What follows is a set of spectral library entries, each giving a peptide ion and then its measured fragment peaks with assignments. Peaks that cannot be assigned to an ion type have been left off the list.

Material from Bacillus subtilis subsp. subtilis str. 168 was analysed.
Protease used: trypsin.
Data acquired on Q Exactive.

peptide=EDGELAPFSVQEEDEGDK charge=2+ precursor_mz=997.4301
102.055 5 a1
129.102 5 y1-18
147.113 7 y1
227.066 6 b2-18
284.089 7 b3-18
300.156 15 int GEL
302.099 18 b3
357.178 27 int VQE
371.194 3 int GELA
413.130 18 b4-18
415.182 7 int DGEL
431.140 11 b4
486.220 8 int VQEE
526.214 7 b5-18
587.268 5 a6
615.261 5 b6
821.312 7 y7
949.380 4 y8
1135.481 7 y10
1282.533 3 y11
1379.594 100 y12
1450.622 11 y13
Conf.: near certain

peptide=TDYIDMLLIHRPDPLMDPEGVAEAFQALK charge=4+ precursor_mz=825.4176
101.072 3 Q immonium
102.055 8 E immonium
104.053 3 M immonium
110.071 2 H immonium
120.081 17 F immonium
129.102 24 y1-18
130.087 11 y1-17
136.076 25 Y immonium
143.118 3 int VA-28
147.113 20 y1
157.097 7 int GV
171.113 3 int VA
173.092 17 int AE-28
185.092 2 int PD-28
189.087 6 a2
199.108 7 int PE-28
200.104 3 int QA
201.087 22 int AE
213.087 2 int PD
217.082 15 b2
227.103 15 int PE
227.176 2 int LL
228.134 2 int GVA
260.198 10 y2
272.124 7 int AEA
276.135 8 int FQ
284.124 26 int PEG
313.188 2 int QAL
331.234 17 y3
347.172 12 int AFQ
380.146 13 b3
392.185 2 int DYI
418.210 7 int AFQA
441.283 2 y4-18
442.267 5 y4-17
457.210 12 int DPLM
459.294 10 y4
493.230 2 b4
606.362 24 y5
608.256 3 b5
669.288 2 int PDPLMD
677.399 38 y6
739.299 4 b6
788.421 5 y7-18
792.403 5 b13(2+)
806.443 39 y7
852.374 7 b7
877.478 74 y8
964.468 2 y18(2+)
965.464 7 b8
976.543 4 y9
1011.489 3 b17-18(2+)
1033.567 15 y10
1133.544 3 b19(2+)
1215.596 3 b10
1371.715 7 b11
1583.803 4 b13
1793.911 4 b15
2039.995 100 b17
2137.033 4 b18
2323.115 49 b20
2422.154 6 b21
Conf.: near certain

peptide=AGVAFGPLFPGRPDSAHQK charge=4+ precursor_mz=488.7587
101.072 6 a2
110.072 16 H immonium
120.081 100 F immonium
129.066 8 b2
129.102 79 y1-18
130.087 11 y1-17
147.113 21 y1
200.139 8 a3
228.135 26 b3
257.161 9 y2-18
258.145 15 y2-17
268.167 10 int GPL
275.171 8 y2
299.172 8 b4
302.152 3 int FGP
343.164 4 y6(2+)
412.230 3 y3
475.268 3 a6
485.251 2 b6-18
498.258 2 y9(2+)
503.263 3 b6
523.264 4 int PGRPD
570.303 3 y5
676.859 5 y12(2+)
753.902 3 y14(2+)
1075.532 6 y10-17
1092.554 49 y10
1239.625 16 y11
1449.763 3 y13
Conf.: near certain